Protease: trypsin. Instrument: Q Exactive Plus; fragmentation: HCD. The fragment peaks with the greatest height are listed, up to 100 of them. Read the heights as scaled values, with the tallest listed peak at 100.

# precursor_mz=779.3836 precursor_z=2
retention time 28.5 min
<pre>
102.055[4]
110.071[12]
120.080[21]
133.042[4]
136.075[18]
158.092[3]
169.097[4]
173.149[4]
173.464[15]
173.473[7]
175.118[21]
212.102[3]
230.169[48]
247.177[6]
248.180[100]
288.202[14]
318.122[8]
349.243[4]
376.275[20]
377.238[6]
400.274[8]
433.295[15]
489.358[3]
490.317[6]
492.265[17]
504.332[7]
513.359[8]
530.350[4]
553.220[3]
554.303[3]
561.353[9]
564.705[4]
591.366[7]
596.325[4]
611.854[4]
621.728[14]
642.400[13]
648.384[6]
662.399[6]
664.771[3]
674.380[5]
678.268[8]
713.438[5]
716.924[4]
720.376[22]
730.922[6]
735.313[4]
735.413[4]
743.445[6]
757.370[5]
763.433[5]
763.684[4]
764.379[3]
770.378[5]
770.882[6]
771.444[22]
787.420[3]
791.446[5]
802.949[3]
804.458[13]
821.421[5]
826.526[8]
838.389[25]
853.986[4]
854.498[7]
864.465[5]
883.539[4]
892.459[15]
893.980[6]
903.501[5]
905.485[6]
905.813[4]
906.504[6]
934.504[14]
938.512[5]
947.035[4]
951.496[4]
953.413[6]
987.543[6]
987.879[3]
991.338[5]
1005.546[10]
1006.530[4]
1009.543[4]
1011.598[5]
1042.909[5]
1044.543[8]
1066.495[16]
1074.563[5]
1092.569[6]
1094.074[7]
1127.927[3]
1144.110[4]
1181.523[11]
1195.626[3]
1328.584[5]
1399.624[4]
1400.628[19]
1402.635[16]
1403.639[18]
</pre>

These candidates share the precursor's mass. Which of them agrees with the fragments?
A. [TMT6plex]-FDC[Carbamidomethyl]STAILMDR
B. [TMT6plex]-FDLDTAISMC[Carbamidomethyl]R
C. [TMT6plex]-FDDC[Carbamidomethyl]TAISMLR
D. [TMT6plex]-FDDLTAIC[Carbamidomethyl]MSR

(B)

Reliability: almost certain, 99%
Identified fragments:
y1	175.118
y4	553.220
y7	838.389
y8	953.413
y9	1066.495
y10	1181.523
b1	377.238
b2	492.265
b4	720.376
b5	821.421
b6	892.459
b7	1005.546
b8	1092.569
y1-NH3	158.092
y2-NH3	318.122
b7-H2O	987.543
b8-H2O	1074.563
a1	349.243
a6	864.465
parent-H2O^2	770.378
F immonium	120.080
C(cam) immonium	133.042
intact tag	230.169
parent-H2O^2 iso1	770.882